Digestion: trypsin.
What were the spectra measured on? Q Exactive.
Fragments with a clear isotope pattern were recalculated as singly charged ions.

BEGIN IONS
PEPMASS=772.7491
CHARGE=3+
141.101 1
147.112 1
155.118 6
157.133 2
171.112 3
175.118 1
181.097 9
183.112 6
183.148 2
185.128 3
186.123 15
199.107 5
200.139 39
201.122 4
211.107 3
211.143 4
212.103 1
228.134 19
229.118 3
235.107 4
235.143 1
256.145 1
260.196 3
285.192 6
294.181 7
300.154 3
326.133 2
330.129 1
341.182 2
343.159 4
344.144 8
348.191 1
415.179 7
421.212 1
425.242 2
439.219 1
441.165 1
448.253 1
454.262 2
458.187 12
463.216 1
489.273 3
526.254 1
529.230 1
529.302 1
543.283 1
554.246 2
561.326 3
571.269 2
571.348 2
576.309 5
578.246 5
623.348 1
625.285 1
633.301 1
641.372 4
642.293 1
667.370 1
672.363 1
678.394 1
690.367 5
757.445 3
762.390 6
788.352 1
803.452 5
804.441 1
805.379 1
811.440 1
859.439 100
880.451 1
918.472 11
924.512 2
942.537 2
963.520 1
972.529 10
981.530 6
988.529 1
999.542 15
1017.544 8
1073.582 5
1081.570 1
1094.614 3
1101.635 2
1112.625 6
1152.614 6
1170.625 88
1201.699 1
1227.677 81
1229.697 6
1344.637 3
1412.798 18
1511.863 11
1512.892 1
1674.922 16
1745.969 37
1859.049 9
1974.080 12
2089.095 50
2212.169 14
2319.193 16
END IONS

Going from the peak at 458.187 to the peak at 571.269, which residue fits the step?
The gap is 113.082, which matches leucine or isoleucine (L/I), residue mass 113.084.

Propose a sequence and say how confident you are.
1. NLDDIAYVGKPLVDIETEALK: 99%

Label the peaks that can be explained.
y1: 147.112
internal IA-28: 157.133
internal PL-28: 183.148
internal IA: 185.128
internal GK: 186.123
a2: 200.139
internal LD-28: 201.122
b2-17: 211.107
internal PL: 211.143
b2: 228.134
internal LD: 229.118
internal AY: 235.107
y2: 260.196
internal VGK: 285.192
internal DIA: 300.154
b3-17: 326.133
b3: 343.159
internal LDD: 344.144
internal IAY: 348.191
internal DDIA: 415.179
b4-17: 441.165
internal YVGK: 448.253
b4: 458.187
internal DIAY: 463.216
b5-17: 554.246
y5: 561.326
b5: 571.269
b6-17: 625.285
y6-18: 672.363
y12^2: 678.394
y6: 690.367
b7-17: 788.352
y7: 803.452
b7: 805.379
y8: 918.472
y9-18: 999.542
y9: 1017.544
y10-18: 1112.625
y11: 1227.677
y13: 1412.798
y14: 1511.863
y15: 1674.922
y16: 1745.969
y17: 1859.049
y18: 1974.080
y19: 2089.095

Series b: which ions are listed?
b2, b3, b4, b5 and b7.

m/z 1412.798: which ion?
Identity of m/z 1412.798: y13 - the last 13 residues (GKPLVDIETEALK), charge 1+.

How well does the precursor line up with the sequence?
The mass error is -0.2 ppm, as the calculated m/z is 772.7493.